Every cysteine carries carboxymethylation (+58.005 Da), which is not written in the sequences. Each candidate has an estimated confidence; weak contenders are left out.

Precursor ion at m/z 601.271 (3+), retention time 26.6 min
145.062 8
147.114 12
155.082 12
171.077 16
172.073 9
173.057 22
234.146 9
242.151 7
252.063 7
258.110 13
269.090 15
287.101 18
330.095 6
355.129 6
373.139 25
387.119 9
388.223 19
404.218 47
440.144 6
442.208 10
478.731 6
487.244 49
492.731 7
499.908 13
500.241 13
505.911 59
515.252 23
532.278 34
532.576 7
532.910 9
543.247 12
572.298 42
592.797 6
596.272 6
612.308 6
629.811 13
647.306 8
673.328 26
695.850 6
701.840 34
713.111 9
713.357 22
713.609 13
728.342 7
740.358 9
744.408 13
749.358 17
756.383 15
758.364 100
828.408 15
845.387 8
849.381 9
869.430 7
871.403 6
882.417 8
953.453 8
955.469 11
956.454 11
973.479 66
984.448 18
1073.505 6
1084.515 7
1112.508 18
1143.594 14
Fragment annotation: y1 +K (147.114), y2 +S (234.146), y4 +P[+15.9949]G (404.218), y6 +GA (532.278), y7 +D (647.306), y10 +P[+15.9949]GR (973.479), y10++ (487.244), y12 +GL (1143.594), y12++ (572.298), y13++ +D (629.811), y14++ +S (673.328), y15++ +G (701.840), y16++ +P[+15.9949] (758.364), y16+++ (505.911), b2 +DG (173.057), b3 +N (287.101), y6-NH3 (515.252), y10-H2O (955.469), y10-NH3 (956.454), y10-NH3++ (478.731), y16-H2O++ (749.358), b3-H2O (269.090), b5-NH3 (440.144), a2 (145.062), internal P[+15.9949]G (171.077), internal GN (172.073), internal P[+15.9949]GS (258.110), internal P[+15.9949]GSD (373.139), internal P[+15.9949]GRD (442.208), internal P[+15.9949]GSDGL (543.247)
Plausible peptides:
- DGNP[+15.9949]GSDGLP[+15.9949]GRDGAP[+15.9949]GSK [fair, 75%]
- anything else [speculative, 25%]

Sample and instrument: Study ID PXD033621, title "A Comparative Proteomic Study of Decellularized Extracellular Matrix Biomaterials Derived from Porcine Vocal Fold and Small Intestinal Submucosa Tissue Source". The biological source of the sample is Sus scrofa. The study compares the proteomes of decellularized extracellular matrix (dECM) biomaterials from two porcine tissue sources. Native vocal fold tissue, vocal fold dECM, and a commercial small intestinal submucosa dECM were each analysed in six runs. The enzyme used for digestion was trypsin. Data acquired on Orbitrap Fusion.